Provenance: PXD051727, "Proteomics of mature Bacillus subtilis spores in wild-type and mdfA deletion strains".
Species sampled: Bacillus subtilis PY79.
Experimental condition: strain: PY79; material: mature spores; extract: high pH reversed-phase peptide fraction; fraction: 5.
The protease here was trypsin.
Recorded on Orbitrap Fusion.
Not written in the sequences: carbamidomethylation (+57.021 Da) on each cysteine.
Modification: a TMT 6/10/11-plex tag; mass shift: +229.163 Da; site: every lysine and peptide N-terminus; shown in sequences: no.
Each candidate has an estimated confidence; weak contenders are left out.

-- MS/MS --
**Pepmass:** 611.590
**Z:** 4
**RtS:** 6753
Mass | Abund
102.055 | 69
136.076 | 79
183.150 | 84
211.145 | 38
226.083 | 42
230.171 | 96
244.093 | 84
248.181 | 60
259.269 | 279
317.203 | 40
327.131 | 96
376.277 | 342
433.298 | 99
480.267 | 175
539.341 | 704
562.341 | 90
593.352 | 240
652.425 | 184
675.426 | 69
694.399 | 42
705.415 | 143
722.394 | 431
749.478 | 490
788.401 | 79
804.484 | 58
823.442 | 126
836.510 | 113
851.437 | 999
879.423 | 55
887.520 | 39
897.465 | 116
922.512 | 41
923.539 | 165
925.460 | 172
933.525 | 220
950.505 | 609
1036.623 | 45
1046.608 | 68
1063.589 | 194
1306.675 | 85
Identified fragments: imm. E 102.055, imm. Y 136.076, int(PL-CO) 183.150, int(PL) 211.145, int(NE-H2O) 226.083, intact tag 230.171, int(NE) 244.093, b1 317.203, y1 376.277, b2 480.267, y2 539.341, b3 593.352, y3 652.425, a4 694.399, b4 722.394, y4 749.478, a5 823.442, y5 836.510, b5 851.437, a6 922.512, y6 923.539, b6 950.505, y7 1036.623, b7 1063.589, b9 1306.675
Match: SYLEEVINETLSSPLYK [99%]
Modified residues: only the fixed ones; Chemical formula: C106[13C]8H181N21[15N]2O35; Theoretical neutral mass: 2442.3300 Da; Explained intensity: 77%; Bonds covered: 15 of 16; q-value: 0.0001